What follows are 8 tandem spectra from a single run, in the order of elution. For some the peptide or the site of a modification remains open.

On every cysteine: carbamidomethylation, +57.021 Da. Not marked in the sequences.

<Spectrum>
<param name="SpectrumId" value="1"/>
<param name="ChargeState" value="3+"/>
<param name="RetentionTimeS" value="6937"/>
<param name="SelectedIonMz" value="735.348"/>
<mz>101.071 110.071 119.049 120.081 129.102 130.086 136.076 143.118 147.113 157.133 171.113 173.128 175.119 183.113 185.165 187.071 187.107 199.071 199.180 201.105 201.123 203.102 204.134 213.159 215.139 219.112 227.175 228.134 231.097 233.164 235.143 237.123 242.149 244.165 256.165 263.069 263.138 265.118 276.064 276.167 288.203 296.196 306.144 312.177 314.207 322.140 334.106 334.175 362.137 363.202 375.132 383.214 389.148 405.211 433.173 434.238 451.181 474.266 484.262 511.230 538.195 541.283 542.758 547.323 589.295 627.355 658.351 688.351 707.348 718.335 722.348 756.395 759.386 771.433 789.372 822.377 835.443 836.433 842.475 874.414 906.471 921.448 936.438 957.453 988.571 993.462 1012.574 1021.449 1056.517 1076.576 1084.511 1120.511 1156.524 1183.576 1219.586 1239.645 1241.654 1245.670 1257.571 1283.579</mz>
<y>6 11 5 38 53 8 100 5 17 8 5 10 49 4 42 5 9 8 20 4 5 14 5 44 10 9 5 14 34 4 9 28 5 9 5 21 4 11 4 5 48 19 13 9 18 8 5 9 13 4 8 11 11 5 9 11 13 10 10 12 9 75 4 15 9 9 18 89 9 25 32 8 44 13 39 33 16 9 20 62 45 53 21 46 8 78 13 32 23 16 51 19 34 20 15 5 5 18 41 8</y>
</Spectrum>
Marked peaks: 175.12 -> y1 | 312.18 -> y2 | 383.21 -> y3 | 484.26 -> y4 | 541.28 -> y5 | 688.35 -> y6 | 759.39 -> y7 | 874.41 -> y8 | 1021.45 -> y9 | 511.23 -> y9++ | 1120.51 -> y10 | 363.20 -> b3 | 434.24 -> b4 | 547.32 -> b5 | 707.35 -> b6 | 822.38 -> b7 | 957.45 -> y9-CH4SO | 1056.52 -> y10-CH4SO | 256.17 -> int AAL | 306.14 -> int YAA | 334.11 -> int M[Oxidation]DA | 362.14 -> int VM[Oxidation]D | 389.15 -> int LCD | 433.17 -> int VM[Oxidation]DA | 110.07 -> immonium H | 120.08 -> immonium F | 136.08 -> immonium Y
Likeliest peptide: KYAALCDIFVM[Oxidation]DAFGTAHR with an M+2 precursor, 90%

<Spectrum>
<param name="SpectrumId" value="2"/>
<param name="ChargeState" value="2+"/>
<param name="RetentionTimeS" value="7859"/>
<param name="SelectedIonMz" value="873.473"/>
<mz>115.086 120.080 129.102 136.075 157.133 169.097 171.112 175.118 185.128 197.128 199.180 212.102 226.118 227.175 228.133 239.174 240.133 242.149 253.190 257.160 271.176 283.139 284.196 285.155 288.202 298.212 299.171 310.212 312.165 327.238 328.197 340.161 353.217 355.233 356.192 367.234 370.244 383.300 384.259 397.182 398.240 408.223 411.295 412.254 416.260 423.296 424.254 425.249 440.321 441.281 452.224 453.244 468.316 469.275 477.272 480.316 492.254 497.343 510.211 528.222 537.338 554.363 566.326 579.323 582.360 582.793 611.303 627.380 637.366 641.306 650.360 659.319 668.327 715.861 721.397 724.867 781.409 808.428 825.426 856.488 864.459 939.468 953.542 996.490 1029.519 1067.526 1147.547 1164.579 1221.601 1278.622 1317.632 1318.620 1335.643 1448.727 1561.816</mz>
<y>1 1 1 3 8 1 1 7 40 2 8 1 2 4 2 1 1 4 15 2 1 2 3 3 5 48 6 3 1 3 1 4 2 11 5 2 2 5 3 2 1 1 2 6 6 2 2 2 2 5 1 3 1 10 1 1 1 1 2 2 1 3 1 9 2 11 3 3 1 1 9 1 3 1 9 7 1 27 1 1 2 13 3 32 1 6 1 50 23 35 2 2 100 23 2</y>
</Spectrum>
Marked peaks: no ion series assigned
Likeliest peptide: not identified

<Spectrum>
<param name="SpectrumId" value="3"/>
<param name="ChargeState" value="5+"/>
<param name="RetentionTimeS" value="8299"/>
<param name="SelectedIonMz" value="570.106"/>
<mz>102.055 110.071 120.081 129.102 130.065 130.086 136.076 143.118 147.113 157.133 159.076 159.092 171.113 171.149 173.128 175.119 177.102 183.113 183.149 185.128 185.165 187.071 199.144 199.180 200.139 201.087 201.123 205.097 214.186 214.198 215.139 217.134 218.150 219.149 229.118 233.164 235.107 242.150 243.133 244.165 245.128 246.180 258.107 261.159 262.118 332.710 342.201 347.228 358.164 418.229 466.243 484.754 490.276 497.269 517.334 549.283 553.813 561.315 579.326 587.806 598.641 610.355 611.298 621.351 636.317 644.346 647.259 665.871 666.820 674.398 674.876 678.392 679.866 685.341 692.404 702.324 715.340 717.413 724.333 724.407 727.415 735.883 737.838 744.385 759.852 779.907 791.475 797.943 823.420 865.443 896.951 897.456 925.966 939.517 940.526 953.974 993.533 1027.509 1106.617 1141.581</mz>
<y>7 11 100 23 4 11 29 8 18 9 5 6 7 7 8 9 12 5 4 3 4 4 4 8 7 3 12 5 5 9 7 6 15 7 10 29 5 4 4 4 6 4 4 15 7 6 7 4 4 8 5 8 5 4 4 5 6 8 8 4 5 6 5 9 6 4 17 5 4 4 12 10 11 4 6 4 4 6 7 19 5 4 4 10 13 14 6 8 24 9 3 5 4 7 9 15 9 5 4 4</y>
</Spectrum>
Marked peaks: 147.11 -> y1 | 218.15 -> y2 | 418.23 -> y4 | 466.24 -> y8++ | 587.81 -> y10++ | 644.35 -> y11++ | 679.87 -> y12++ | 744.39 -> y13++ | 779.91 -> y14++ | 823.42 -> y15++ | 549.28 -> y15+++ | 896.95 -> y16++ | 953.97 -> y18++ | 636.32 -> y18+++ | 1027.51 -> y19++ | 685.34 -> y19+++ | 171.11 -> b2 | 242.15 -> b3 | 579.33 -> b6 | 692.40 -> b7 | 791.48 -> b8 | 129.10 -> y1-H2O | 130.09 -> y1-NH3 | 200.14 -> y2-H2O | 201.12 -> y2-NH3 | 561.32 -> b6-H2O | 674.40 -> b7-H2O | 143.12 -> a2 | 262.12 -> int FGG | 102.06 -> immonium E | 110.07 -> immonium H | 120.08 -> immonium F | 897.46 -> y16++ isotope
Likeliest peptide: IGAIHSIVFGGFSAEALKDRIEDAEAK with an M+2 precursor, 99%

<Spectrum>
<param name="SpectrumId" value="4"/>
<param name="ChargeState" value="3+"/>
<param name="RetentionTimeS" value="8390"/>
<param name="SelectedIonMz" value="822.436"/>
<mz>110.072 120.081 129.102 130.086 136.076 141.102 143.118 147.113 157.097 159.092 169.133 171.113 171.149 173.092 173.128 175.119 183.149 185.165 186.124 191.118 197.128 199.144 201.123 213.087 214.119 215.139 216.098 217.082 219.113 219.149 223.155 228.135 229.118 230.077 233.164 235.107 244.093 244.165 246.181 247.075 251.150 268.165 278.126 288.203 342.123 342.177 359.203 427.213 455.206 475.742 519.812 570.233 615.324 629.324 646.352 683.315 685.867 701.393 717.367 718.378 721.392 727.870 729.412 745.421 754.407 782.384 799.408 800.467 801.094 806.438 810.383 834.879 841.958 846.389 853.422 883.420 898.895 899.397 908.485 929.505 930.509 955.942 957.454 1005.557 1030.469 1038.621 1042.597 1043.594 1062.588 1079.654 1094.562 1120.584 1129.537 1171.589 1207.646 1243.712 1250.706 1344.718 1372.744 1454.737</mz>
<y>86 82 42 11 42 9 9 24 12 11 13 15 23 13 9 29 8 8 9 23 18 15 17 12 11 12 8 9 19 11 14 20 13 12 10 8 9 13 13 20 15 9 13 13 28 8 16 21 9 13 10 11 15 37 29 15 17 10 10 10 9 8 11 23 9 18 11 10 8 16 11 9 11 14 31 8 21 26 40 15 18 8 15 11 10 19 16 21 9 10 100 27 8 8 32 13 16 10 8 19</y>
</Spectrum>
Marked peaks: 175.12 -> y1 | 359.20 -> y3 | 646.35 -> y6 | 745.42 -> y7 | 908.49 -> y8 | 1094.56 -> y9 | 1207.65 -> y10 | 1344.72 -> y11 | 806.44 -> y14++ | 841.96 -> y15++ | 342.12 -> b3 | 455.21 -> b4 | 570.23 -> b5 | 683.32 -> b6 | 782.38 -> b7 | 853.42 -> b8 | 427.21 -> b8++ | 475.74 -> b9++ | 1120.58 -> b11 | 629.32 -> b12++ | 685.87 -> b13++ | 342.18 -> y3-NH3 | 228.14 -> y4-NH3++ | 278.13 -> b3-CH4SO | 143.12 -> int VA-CO | 169.13 -> int PV-CO | 171.11 -> int VA | 173.13 -> int SL-CO | 197.13 -> int PV | 201.12 -> int SL | 223.16 -> int HI-CO | 229.12 -> int ID | 251.15 -> int HI | 268.17 -> int VAP | 110.07 -> immonium H | 136.08 -> immonium Y | 159.09 -> immonium W
Likeliest peptide: M[Oxidation]GHIDLVAPVAHIWYVSSLPSR with an M+1 precursor, 90%; else MGH[Oxidation]IDLVAPVAHIWYVSSLPSR with an M+1 precursor, 5%
Positional isomers that this scan does not fully resolve.

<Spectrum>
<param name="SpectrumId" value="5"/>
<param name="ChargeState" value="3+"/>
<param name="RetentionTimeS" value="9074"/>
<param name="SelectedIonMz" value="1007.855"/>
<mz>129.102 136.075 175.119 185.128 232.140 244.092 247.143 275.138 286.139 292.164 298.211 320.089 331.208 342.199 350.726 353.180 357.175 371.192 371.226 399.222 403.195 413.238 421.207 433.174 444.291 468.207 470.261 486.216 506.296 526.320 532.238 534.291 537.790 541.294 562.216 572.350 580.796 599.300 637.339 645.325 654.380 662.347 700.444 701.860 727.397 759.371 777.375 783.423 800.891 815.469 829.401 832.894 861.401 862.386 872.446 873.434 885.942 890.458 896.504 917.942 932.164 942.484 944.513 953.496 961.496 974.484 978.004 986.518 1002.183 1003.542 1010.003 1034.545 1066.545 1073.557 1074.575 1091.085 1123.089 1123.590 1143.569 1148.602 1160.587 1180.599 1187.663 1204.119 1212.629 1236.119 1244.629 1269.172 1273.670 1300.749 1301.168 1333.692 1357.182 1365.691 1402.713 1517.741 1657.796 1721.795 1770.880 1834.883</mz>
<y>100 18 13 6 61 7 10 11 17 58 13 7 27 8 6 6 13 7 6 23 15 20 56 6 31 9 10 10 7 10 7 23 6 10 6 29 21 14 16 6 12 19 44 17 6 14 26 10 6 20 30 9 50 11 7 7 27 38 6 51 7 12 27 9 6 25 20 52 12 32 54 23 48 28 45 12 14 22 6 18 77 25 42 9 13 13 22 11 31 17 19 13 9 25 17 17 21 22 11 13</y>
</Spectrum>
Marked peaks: no ion series assigned
Likeliest peptide: no confident match

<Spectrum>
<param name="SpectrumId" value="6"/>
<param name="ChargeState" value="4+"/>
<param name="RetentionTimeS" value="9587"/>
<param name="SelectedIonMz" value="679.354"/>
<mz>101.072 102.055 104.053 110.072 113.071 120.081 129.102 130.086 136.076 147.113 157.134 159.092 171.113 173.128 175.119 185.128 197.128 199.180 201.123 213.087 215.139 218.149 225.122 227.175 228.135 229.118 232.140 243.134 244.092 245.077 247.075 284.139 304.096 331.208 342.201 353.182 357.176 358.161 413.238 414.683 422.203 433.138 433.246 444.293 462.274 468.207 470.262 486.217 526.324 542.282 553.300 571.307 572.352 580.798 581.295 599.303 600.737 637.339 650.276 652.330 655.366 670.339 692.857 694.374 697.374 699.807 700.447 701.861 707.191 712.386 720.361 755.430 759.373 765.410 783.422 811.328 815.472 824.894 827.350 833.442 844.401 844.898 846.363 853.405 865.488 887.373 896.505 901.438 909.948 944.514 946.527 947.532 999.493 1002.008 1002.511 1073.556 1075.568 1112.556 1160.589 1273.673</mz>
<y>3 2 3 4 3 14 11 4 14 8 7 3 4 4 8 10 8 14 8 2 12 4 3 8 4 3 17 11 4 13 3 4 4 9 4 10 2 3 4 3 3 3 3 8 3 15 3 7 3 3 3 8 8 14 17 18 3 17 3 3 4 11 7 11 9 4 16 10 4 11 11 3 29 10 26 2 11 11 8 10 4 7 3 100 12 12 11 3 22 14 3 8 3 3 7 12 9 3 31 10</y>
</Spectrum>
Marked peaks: no ion series assigned
Likeliest peptide: unassigned

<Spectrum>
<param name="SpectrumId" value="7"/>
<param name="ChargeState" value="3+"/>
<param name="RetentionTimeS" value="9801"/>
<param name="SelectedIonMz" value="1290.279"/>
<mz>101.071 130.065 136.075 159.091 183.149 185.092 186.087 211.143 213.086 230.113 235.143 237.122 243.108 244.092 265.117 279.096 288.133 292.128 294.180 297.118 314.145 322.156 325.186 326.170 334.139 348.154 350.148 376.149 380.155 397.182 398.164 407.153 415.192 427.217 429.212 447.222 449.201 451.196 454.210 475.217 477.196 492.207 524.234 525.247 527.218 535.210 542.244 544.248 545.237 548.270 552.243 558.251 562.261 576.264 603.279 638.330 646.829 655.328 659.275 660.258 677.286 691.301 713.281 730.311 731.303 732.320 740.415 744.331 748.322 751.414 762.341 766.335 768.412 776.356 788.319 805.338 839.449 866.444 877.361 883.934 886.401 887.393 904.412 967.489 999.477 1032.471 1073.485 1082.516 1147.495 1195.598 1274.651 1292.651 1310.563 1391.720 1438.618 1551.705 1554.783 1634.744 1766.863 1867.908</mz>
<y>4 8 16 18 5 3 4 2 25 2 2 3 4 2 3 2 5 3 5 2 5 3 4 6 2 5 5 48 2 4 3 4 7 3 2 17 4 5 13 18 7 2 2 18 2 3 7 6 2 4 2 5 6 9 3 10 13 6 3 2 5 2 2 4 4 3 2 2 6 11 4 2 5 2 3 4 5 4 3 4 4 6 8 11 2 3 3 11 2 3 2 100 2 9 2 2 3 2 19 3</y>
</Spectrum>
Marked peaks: 294.18 -> y2 | 454.21 -> y3 | 525.25 -> y4 | 638.33 -> y5 | 751.41 -> y6 | 866.44 -> y7 | 967.49 -> y8 | 1082.52 -> y9 | 1195.60 -> y10 | 1292.65 -> y11 | 646.83 -> y11++ | 1391.72 -> y12 | 1554.78 -> y13 | 1766.86 -> y15 | 883.93 -> y15++ | 1274.65 -> y11-H2O | 183.15 -> int PL-CO | 185.09 -> int PD-CO | 211.14 -> int PL | 213.09 -> int PD | 230.11 -> int QT | 237.12 -> int TY-CO | 244.09 -> int QD | 265.12 -> int TY | 279.10 -> int YN[Deamidated] | 292.13 -> int QY | 322.16 -> int YW-CO | 326.17 -> int PLD | 350.15 -> int YW | 376.15 -> int PDY | 407.15 -> int QYN[Deamidated] | 427.22 -> int PLDT | 451.20 -> int TYW | 475.22 -> int PDYV | 542.24 -> int PLDTD | 655.33 -> int PLDTDL | 101.07 -> immonium Q | 136.08 -> immonium Y | 159.09 -> immonium W
Likeliest peptide: AKQYN[Deamidated]AGVQDYRQTYWQPDYVPLDTDLLACFK with an M+1 precursor, 35%; else AKQ[Deamidated]YNAGVQDYRQTYWQPDYVPLDTDLLACFK with an M+1 precursor, 15%; else AKQYNAGVQDYRQTYWQ[Deamidated]PDYVPLDTDLLACFK with an M+1 precursor, 15%; else AKQYNAGVQDYRQ[Deamidated]TYWQPDYVPLDTDLLACFK with an M+1 precursor, 10%

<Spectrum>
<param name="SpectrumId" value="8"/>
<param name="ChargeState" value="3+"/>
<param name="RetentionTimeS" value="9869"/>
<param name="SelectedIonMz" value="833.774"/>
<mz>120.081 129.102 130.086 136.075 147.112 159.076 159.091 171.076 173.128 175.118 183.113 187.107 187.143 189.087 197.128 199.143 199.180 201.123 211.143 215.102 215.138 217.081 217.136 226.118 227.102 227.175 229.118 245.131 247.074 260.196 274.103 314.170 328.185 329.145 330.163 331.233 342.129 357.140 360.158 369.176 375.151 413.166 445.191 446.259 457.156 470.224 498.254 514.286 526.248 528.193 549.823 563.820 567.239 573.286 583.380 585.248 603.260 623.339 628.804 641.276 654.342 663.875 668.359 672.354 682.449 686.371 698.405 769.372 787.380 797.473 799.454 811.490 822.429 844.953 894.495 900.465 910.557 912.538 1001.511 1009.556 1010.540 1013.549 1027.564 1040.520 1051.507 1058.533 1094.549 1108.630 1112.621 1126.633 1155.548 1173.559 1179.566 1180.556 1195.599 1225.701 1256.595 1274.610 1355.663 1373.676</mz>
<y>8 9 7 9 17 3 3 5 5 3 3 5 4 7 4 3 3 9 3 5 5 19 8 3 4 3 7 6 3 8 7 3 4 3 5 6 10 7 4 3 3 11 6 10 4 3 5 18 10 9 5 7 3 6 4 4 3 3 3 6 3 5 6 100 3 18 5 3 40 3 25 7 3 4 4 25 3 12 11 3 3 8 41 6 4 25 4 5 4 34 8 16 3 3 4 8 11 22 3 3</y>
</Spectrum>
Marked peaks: 147.11 -> y1 | 260.20 -> y2 | 331.23 -> y3 | 446.26 -> y4 | 672.35 -> y6 | 787.38 -> y7 | 900.47 -> y8 | 1001.51 -> y9 | 1058.53 -> y10 | 1173.56 -> y11 | 1274.61 -> y12 | 1373.68 -> y13 | 217.08 -> b2 | 330.16 -> b3 | 445.19 -> b4 | 573.29 -> b5 | 686.37 -> b6 | 799.45 -> b7 | 912.54 -> b8 | 1027.56 -> b9 | 514.29 -> b9++ | 1126.63 -> b10 | 563.82 -> b10++ | 1225.70 -> b11 | 663.88 -> b12++ | 129.10 -> y1-H2O | 130.09 -> y1-NH3 | 654.34 -> y6-H2O | 769.37 -> y7-H2O | 1040.52 -> y10-H2O | 1155.55 -> y11-H2O | 1256.60 -> y12-H2O | 628.80 -> y12-H2O++ | 1355.66 -> y13-H2O | 668.36 -> b6-H2O | 1009.56 -> b9-H2O | 1010.54 -> b9-NH3 | 1108.63 -> b10-H2O | 189.09 -> a2 | 159.08 -> int GT | 173.13 -> int VT-CO | 183.11 -> int VT-H2O | 187.11 -> int N[Deamidated]V-CO | 187.14 -> int TL-CO | 197.13 -> int TL-H2O | 199.14 -> int VV | 199.18 -> int LI-CO | 201.12 -> int VT | 215.10 -> int N[Deamidated]V | 215.14 -> int TL | 227.10 -> int PE | 227.18 -> int LI | 229.12 -> int DL | 274.10 -> int TDG | 314.17 -> int N[Deamidated]VV | 328.19 -> int LN[Deamidated]V | 342.13 -> int DPE | 375.15 -> int TDGT | 413.17 -> int PEDA | 457.16 -> int DPED | 526.25 -> int PEDAI
Likeliest peptide: TDLDKLILN[Deamidated]VVTDGTLDPEDAIK, 99%

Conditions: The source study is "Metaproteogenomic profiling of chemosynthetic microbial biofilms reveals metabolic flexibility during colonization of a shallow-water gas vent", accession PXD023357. The sample: organism: microbial mat metagenome (Epsilon- and Gammaproteobacteria); material: filamentous microbial biofilm; setting: shallow-water marine gas vent, about 3 m depth; extract: total protein, Laemmli buffer and urea, in-gel trypsin digest; method: label-free nanoLC-MS/MS, C18, Q Exactive HF, data-dependent acquisition. Digestion was done with trypsin.